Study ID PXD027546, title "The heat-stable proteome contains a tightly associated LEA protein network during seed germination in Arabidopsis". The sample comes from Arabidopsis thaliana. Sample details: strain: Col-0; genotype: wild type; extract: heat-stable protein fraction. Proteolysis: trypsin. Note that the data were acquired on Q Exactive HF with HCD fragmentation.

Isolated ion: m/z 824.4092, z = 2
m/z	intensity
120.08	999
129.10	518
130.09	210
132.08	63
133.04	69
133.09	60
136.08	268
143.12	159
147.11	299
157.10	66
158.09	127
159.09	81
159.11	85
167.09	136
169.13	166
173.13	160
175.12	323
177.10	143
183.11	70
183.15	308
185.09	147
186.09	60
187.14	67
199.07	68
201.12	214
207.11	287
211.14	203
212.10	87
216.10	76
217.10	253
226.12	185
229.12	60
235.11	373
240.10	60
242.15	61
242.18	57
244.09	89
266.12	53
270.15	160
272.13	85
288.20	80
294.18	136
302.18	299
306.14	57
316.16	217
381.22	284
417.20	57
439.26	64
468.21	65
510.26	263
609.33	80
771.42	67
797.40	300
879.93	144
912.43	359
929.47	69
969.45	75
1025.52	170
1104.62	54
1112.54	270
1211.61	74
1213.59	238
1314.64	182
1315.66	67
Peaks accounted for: 147.11 (y1 +K), 294.18 (y2 +F), 381.22 (y3 +S), 510.26 (y4 +E), 609.33 (y5 +V), 797.40 (y7 +ST), 912.43 (y8 +D), 1025.52 (y9 +L), 1112.54 (y10 +S), 1213.59 (y11 +T), 1314.64 (y12 +T), 235.11 (b2 +FS), 129.10 (y1-H2O), 130.09 (y1-NH3), 217.10 (b2-H2O), 316.16 (b3-H2O), 417.20 (b4-H2O), 207.11 (a2), 173.13 (internal-VT-CO), 183.11 (internal-VT-H2O), 201.12 (internal-VT), 229.12 (internal-LD), 120.08 (immonium F)
Ranked matches:
  FSVTTSLDSTVESFK, probability 0.99
Elemental formula: C73H114N16O27
Theoretical neutral mass: 1646.8039 Da
Error: -0.1 ppm
Share of listed intensity explained: 56%
Backbone bonds with an ion: 12 of 14
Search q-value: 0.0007
Order not shown by the fragments: F1-S2, S9-T10